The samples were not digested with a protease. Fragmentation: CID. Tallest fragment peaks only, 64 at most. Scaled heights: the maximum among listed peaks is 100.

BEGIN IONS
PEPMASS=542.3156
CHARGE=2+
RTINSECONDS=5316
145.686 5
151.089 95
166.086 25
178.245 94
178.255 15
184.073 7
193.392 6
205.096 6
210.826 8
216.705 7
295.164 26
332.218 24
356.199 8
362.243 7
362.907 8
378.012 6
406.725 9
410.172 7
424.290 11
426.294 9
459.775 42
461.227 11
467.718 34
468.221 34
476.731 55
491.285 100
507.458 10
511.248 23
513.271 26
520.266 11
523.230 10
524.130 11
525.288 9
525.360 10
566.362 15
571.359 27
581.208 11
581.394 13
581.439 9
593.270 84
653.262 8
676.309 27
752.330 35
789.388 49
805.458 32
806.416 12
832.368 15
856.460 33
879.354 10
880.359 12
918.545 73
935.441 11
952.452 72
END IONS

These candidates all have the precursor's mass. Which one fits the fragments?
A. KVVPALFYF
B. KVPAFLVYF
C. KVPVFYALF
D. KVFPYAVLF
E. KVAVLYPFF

C, i.e. KVPVFYALF. Matches among the b and y ions: 5 for A, 4 for B, 8 for C, 5 for D and 4 for E.

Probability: 0.98
Interpreted peaks:
918.545: b8
459.775: b8++
856.460: y7
805.458: b7
571.359: b5
513.271: y4
166.086: y1
424.290: b4
Looks chimeric with: PYFNAPVYL (2+), giving y2 295.164, y4 491.285, b5 593.270, b7 789.388, b8 952.452